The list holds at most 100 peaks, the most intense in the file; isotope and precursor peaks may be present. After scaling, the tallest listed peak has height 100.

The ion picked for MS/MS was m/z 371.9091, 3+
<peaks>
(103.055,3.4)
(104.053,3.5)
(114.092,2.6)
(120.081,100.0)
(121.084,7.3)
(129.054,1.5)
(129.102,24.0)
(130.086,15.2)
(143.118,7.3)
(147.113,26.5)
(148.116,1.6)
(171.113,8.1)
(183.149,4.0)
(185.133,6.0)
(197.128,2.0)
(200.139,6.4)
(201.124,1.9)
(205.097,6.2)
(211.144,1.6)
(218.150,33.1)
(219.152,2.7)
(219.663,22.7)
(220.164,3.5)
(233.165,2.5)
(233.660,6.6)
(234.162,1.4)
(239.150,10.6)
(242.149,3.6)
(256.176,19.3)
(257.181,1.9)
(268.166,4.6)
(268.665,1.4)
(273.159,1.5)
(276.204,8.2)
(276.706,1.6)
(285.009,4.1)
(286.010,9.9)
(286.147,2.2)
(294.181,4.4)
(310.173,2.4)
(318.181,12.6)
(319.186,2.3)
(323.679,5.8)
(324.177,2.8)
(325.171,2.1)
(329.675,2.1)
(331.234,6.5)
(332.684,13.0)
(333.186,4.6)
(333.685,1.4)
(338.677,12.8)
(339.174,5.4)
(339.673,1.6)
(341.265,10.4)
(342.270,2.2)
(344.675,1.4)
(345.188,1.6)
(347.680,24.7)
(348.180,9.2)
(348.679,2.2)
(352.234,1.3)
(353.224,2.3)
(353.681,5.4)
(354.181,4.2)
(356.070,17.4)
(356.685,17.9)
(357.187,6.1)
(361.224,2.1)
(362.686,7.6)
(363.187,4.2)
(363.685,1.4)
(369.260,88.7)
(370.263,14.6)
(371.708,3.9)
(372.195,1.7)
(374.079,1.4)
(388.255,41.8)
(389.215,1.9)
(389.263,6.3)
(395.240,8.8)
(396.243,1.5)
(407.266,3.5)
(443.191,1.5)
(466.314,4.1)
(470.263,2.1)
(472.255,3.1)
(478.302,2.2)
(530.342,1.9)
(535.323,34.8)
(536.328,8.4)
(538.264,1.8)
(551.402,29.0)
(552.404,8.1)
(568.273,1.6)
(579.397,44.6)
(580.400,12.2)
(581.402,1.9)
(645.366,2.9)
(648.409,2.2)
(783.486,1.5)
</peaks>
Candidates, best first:
1. VRLPLFGLAK - 99%
Modifications: none
Molecular formula: C54H92N14O11
Calculated monoisotopic mass: 1112.7070 Da
Mass error: -1.4 ppm
Matched intensity: 68%
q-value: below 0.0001
Taxon: Mus musculus
Precursor neutral mass: 1112.705 Da
Order taken from the database: V1-R2
Identified fragments:
120.08 → b2-NH3^2+
129.10 → y1-H2O
130.09 → y1-NH3
143.12 → internal GL-CO
147.11 → y1
148.12 → y1 iso1
171.11 → internal GL
183.15 → internal LP-CO
185.13 → b3^2+
200.14 → y2-H2O
201.12 → y2-NH3
205.10 → internal FG
211.14 → internal LP
218.15 → y2
219.15 → y2 iso1
233.66 → b4^2+
234.16 → b4^2+ iso1
239.15 → b2-NH3
242.15 → internal GLA
256.18 → b2
257.18 → b2 iso1
268.17 → y5^2+
268.67 → y5^2+ iso1
318.18 → internal LFG
319.19 → internal LFG iso1
331.23 → y3
341.27 → a3
342.27 → a3 iso1
352.23 → b3-NH3
369.26 → b3
370.26 → b3 iso1
388.26 → y4
389.22 → internal FGLA
466.31 → b4
535.32 → y5
536.33 → y5 iso1
551.40 → a5
552.40 → a5 iso1
579.40 → b5
580.40 → b5 iso1
581.40 → b5 iso2
648.41 → y6
783.49 → b7

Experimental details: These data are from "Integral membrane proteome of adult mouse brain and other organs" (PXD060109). Origin (species): Mus musculus. Sample details: genotype: wild type; material: skeletal muscle; extract: integral membrane fraction (carbonate-extracted); time: adult. Peptides were produced with trypsin as the protease.